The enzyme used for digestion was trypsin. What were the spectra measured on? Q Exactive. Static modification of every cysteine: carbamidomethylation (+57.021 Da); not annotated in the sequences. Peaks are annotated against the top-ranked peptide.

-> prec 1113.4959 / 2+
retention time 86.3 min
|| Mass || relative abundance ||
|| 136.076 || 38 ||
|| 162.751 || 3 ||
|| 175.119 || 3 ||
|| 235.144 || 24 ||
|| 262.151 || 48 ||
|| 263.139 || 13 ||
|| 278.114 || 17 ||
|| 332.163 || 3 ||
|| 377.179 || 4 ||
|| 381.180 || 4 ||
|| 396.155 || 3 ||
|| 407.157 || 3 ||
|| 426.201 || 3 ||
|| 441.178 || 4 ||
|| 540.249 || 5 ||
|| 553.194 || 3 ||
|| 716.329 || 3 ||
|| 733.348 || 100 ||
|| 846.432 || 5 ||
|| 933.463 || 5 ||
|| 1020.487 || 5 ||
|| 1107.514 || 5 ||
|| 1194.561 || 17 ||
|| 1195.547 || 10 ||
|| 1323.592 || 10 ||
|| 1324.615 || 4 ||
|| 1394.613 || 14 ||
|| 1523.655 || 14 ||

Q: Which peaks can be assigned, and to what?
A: Imm-Y = 136.076, y1+ = 175.119, a2+ = 235.144, y2+ = 262.151, b2+ = 263.139, internal YN = 278.114, y3+ = 377.179, internal NYE = 407.157, b3+ = 426.201, internal YNY = 441.178, b4+ = 540.249, y7-NH3+ = 716.329, y7+ = 733.348, y8+ = 846.432, y9+ = 933.463, y10+ = 1020.487, y11+ = 1107.514, y12+ = 1194.561, y13+ = 1323.592

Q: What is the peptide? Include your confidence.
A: YVYNYEAESSSSIPGTTDSR
Confidence in the match: 0.99
Lower-ranked matches: none close

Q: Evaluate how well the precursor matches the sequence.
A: Against the calculated m/z of 1113.4953, the error is +0.5 ppm.

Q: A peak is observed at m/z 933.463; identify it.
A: Ion y9+ is the peak at m/z 933.463: the last 9 residues (SIPGTTDSR), charge 1+.